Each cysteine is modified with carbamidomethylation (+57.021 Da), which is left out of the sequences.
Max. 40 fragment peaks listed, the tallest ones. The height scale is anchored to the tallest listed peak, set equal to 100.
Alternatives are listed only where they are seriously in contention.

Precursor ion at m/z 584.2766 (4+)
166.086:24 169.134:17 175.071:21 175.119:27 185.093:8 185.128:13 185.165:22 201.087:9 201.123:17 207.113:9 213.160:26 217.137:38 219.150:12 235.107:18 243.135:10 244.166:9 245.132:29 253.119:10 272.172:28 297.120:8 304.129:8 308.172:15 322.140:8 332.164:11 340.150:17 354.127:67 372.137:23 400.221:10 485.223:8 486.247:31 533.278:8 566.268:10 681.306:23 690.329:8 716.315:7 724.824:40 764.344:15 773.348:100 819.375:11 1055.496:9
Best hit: IAETSSSLPSSGMDGDRSHMLR
Confidence: 90%
Molecular formula: C93H156N30O36S2
Calculated mass: 2333.0740 Da
Matched intensity: 34%
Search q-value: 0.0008
Protein: K Homology domain-containing protein (imph-1, K8FE02)
Location: 686-707
Protein's organism: Caenorhabditis elegans
Precursor neutral mass: 2333.077 Da
Residues the ladder does not order: I1-A2, E3-L8, S11-D14, G15-D16, R17-L21
Fragment matches: 175.119 y1, 185.128 b2, 400.221 y6++, 486.247 y8++, 681.306 y12++, 716.315 y13-NH3++, 724.824 y13++, 764.344 y14-H2O++, 773.348 y14++

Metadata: Species listed for the study: Caenorhabditis elegans and Homo sapiens. The enzyme used for digestion was trypsin. Instrument: Q Exactive HF, HCD.